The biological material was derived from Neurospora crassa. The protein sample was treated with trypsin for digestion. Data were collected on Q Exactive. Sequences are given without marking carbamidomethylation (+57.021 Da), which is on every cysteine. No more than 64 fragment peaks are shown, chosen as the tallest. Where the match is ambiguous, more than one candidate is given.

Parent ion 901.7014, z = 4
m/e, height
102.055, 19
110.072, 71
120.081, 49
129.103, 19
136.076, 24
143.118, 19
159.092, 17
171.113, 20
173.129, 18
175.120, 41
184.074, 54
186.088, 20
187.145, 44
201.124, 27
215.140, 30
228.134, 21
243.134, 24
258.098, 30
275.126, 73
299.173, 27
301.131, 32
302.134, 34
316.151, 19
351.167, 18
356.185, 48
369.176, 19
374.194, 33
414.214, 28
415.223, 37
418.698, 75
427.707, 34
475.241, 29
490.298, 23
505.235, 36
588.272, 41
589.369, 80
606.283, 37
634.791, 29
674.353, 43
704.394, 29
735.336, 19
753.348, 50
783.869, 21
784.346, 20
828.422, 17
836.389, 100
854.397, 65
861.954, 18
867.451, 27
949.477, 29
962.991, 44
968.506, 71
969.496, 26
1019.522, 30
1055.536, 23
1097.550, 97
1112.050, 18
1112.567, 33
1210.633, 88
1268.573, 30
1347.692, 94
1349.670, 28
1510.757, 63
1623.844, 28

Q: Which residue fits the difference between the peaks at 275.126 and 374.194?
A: It works out to 99.068, which fits valine (V) (residue mass 99.068).

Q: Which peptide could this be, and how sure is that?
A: HHVMTFTIEDGLNALSDVIYHLETYDVTTIR
Match confidence: very high
Other contenders: none found

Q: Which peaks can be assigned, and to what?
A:
102.06  immonium E
110.07  immonium H
120.08  immonium F
136.08  immonium Y
143.12  GL-CO internal
171.11  GL internal
173.13  LS-CO internal
175.12  y1
186.09  NA internal
187.15  TI-CO internal
201.12  LS internal
215.14  TI internal
228.13  LN internal
243.13  IE internal
275.13  b2
299.17  LNA internal
301.13  YH internal
302.13  SDV internal
316.15  LSD internal
356.19  b3-H2O
374.19  b3
414.21  IYH internal
418.70  b7-H2O²⁺
427.71  b7²⁺
475.24  b8-H2O²⁺
490.30  y4
505.24  b4
588.27  b5-H2O
589.37  y5
606.28  b5
634.79  b11²⁺
674.35  y11²⁺
704.39  y6
735.34  b6-H2O
753.35  b6
783.87  b14²⁺
836.39  b7-H2O
854.40  b7
861.95  y14²⁺
867.45  y7
949.48  b8-H2O
962.99  y16²⁺
968.51  y8
1019.52  y17²⁺
1097.55  y9
1210.63  y10
1268.57  b11
1347.69  y11
1510.76  y12
1623.84  y13

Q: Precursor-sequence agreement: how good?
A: The error is +1.4 ppm relative to the theoretical m/z of 901.7002.